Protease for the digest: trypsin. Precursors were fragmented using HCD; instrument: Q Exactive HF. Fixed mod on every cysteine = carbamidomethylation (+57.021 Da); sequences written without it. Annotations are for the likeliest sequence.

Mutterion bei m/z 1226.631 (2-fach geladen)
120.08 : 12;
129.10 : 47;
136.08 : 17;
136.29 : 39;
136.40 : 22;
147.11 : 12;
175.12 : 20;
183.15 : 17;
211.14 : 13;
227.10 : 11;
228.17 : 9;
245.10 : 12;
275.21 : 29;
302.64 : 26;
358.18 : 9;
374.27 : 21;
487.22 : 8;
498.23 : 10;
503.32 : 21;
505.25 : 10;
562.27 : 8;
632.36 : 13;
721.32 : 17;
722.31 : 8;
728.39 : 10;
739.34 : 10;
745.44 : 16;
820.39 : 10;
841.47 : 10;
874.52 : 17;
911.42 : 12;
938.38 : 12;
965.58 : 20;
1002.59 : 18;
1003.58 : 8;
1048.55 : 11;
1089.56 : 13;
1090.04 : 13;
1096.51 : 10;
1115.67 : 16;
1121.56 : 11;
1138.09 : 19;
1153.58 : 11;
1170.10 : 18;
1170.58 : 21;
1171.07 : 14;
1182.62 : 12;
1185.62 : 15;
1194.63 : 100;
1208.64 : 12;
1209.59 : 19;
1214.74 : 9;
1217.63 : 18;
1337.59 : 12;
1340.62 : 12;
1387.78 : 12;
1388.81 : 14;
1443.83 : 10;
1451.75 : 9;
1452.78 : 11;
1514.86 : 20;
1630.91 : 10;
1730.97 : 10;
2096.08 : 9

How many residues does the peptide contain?
21 residues long.

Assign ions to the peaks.
147.11  y1
275.21  y2
374.27  y3
503.32  y4
632.36  y5
745.44  y6
1002.59  y8
1115.67  y9
1214.74  y10
1443.83  y12
1514.86  y13
1730.97  y15
1121.56  y19^2+
1170.10  y20^2+
211.14  b2
358.18  b3
505.25  b4
562.27  b5
722.31  b6
938.38  b8
1337.59  b12
1153.58  b20^2+
129.10  y1-H2O
1089.56  y19-CH4SO^2+
1138.09  y20-CH4SO^2+
183.15  a2
1194.63  precursor-CH4SO^2+
1217.63  precursor-H2O^2+
120.08  immonium F

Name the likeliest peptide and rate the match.
LPM(+15.99)FGCTDATQVLKELEEVKK (prob. 0.99)
Looks chimeric with: RPEDIGAGDQGIMFGYATDETPELM(+15.99)PLSHVLATK, 3+, precursor 1225.93. Ions: b4 498.23, b9 911.42, y9 965.58, b11 1096.51, b12 1209.59, b13 1340.62